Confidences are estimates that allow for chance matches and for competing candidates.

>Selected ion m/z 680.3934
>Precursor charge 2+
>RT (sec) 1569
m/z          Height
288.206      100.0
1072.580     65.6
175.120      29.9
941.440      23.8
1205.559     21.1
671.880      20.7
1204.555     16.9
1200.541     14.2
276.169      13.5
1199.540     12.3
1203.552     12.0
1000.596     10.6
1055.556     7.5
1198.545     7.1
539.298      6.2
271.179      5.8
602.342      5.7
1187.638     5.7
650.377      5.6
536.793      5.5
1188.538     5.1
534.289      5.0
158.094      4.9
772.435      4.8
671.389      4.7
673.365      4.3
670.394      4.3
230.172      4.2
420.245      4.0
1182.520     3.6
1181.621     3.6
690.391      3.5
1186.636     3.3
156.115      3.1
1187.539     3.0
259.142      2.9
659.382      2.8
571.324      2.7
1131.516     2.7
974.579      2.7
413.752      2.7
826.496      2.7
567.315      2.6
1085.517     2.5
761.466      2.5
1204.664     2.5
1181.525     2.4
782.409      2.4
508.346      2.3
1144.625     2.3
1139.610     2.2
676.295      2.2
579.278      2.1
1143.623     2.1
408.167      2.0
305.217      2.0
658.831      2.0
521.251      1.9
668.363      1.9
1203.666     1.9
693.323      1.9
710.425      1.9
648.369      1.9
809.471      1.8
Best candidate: [+304.2071]-GGDRVPADLR
Reliability: tentative
Alternative assignments: [+304.2071]-GGDRVPADIR [tentative]
These differ only by I and L, which have the same mass.
Precursor neutral mass: 1358.772 Da
Marked peaks for the leading candidate: y1-NH3+ at 158.094 | y1+ at 175.120 | y2-NH3+ at 271.179 | y2+ at 288.206 | cleaved tag at 305.217 | y7++ at 413.752 | b3+ at 534.289 | b8++ at 536.793 | y5+ at 571.324 | y6+ at 670.394 | parent-H2O++ at 671.389 | parent-NH3++ at 671.880 | b4-NH3+ at 673.365 | b4+ at 690.391 | b5-NH3+ at 772.435 | y7-NH3+ at 809.471 | y7+ at 826.496 | b8-NH3+ at 1055.556 | b8+ at 1072.580
Apparently also in the isolation window: [+304.2071]-DFTNSSETR [z=2] - y2+ at 276.169 | b2+ at 567.315 | y5+ at 579.278 | b3+ at 668.363 | y6+ at 693.323 | b4+ at 782.409 | y8+ at 941.440 | b7+ at 1085.517

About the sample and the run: The sample was taken from Mus musculus. The study examines how protein solubility changes in mouse neocortex during aging, profiling the insoluble proteome (insolubilome) as a readout of proteostasis. Neocortex tissue fractions from mice of different ages were labelled with 18-plex TMT, pooled and fractionated, so every run contains all conditions. Neocortex tissue fractions run on short gels, in-gel trypsin digestion, TMT 18-plex labelling, pooling, basic pH reverse phase fractionation, nano C18 LC-MS/MS (90 min gradient) in data-dependent HCD mode on an Orbitrap. Recorded for this sample: run type: fraction series; material: neocortex; fraction: basic pH fraction 42. Proteins were cut into peptides with trypsin. Mass spectrometer Orbitrap Exploris 480, fragmentation HCD.